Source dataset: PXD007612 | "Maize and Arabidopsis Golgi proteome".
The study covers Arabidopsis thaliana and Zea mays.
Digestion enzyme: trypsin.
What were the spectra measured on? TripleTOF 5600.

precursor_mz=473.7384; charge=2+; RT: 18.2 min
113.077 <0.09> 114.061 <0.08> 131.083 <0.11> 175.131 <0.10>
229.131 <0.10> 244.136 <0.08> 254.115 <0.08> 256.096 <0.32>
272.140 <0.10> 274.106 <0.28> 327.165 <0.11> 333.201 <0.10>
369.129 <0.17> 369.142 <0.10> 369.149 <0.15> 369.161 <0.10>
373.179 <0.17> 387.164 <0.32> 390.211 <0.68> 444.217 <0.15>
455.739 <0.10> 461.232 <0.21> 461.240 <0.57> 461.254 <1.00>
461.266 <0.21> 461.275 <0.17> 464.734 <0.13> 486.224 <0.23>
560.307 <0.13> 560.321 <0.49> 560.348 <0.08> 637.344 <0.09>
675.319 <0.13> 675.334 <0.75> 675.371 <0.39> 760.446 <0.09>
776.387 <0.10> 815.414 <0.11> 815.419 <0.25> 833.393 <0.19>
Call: [+42.0106]-AGTDVAGSAR, strong
PTMs: acetylation on the N-terminus | Precursor mass error: +11.3 ppm | Intensity explained: 57% | Bonds covered: 7 of 9 | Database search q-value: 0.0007 | Stretches of unproven order: S8-R10
Explained peaks:
113.077 <0.09>[?] 114.061 <0.08>[?] 131.083 <0.11>[?] 175.131 <0.10>[?]
229.131 <0.10>[y2-17] 244.136 <0.08>[a3] 254.115 <0.08>[b3-18] 256.096 <0.32>[internal-GTD-18]
272.140 <0.10>[y6-17^2] 274.106 <0.28>[internal-GTD] 327.165 <0.11>[?] 333.201 <0.10>[y3]
369.129 <0.17>[?] 369.142 <0.10>[b4-18] 369.149 <0.15>[?] 369.161 <0.10>[?]
373.179 <0.17>[y4-17] 387.164 <0.32>[b4] 390.211 <0.68>[y4] 444.217 <0.15>[y5-17]
455.739 <0.10>[?] 461.232 <0.21>[?] 461.240 <0.57>[y5] 461.254 <1.00>[?]
461.266 <0.21>[?] 461.275 <0.17>[?] 464.734 <0.13>[p-18^2] 486.224 <0.23>[b5]
560.307 <0.13>[?] 560.321 <0.49>[y6] 560.348 <0.08>[?] 637.344 <0.09>[?]
675.319 <0.13>[?] 675.334 <0.75>[y7] 675.371 <0.39>[?] 760.446 <0.09>[?]
776.387 <0.10>[y8] 815.414 <0.11>[y9-18] 815.419 <0.25>[?] 833.393 <0.19>[y9]